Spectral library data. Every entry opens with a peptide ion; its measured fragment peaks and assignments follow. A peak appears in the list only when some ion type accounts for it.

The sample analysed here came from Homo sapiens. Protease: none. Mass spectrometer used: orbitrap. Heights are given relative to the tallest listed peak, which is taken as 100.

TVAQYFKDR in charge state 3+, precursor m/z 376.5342
m=84.045 i=44 immonium Q-NH3
m=84.081 i=14 immonium K-NH3
m=101.071 i=33 immonium Q
m=112.087 i=18 immonium R-NH3
m=120.081 i=33 immonium F
m=136.076 i=20 immonium Y
m=158.093 i=22 y1-NH3
m=173.129 i=86 a2
m=175.119 i=100 y1
m=183.113 i=55 b2-H2O
m=201.124 i=46 b2
m=418.242 i=17 y3
m=419.716 i=9 y6-H2O^2
m=420.208 i=19 y6-NH3^2
m=464.236 i=21 y7^2
m=728.372 i=64 y5
Conf.: good, 95%

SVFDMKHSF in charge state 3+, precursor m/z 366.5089
m=84.081 i=12 immonium K-NH3
m=110.072 i=9 immonium H
m=120.082 i=95 immonium F
m=159.113 i=100 a2
m=166.087 i=12 y1
m=187.108 i=11 b2
m=219.150 i=7 int(VF-CO)
m=225.099 i=5 int(HS)
m=235.108 i=10 y2-H2O
m=247.145 i=1 int(VF)
m=253.120 i=8 y2
m=260.143 i=2 int(MK)
m=263.103 i=12 int(FD)
m=316.156 i=1 y5-H2O^2
m=372.167 i=8 y3-H2O
m=382.674 i=12 y6^2
m=390.178 i=21 y3
m=397.203 i=2 int(MKH)
m=484.235 i=4 int(MKHS)
m=500.265 i=2 y4-H2O
m=518.273 i=8 y4
m=631.303 i=4 y5-H2O
m=649.314 i=28 y5
m=746.333 i=19 y6-H2O
m=764.342 i=25 y6
m=893.396 i=12 y7-H2O
Conf.: firm, 99%

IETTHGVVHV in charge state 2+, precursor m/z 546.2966
m=84.045 i=9 immonium E-H2O
m=86.097 i=98 immonium L/I
m=102.056 i=10 immonium E
m=110.072 i=100 immonium H
m=118.087 i=7 y1
m=185.092 i=5 int(TT-H2O)
m=203.103 i=4 int(TT)
m=215.140 i=42 a2
m=237.134 i=8 y2-H2O
m=243.134 i=43 b2
m=255.146 i=39 y2
m=344.182 i=6 b3
m=354.215 i=9 y3
m=393.226 i=12 int(HGVV)
m=416.227 i=5 y8-H2O^2
m=427.216 i=3 b4-H2O
m=510.305 i=27 y5
m=639.310 i=8 b6
m=647.364 i=48 y6
m=738.374 i=22 b7
m=748.413 i=21 y7
m=819.431 i=3 b8-H2O
m=837.449 i=42 b8
m=849.459 i=76 y8
m=946.510 i=15 a9
m=974.502 i=20 b9
m=978.505 i=36 y9
m=1091.593 i=87 prec
Conf.: firm, 99%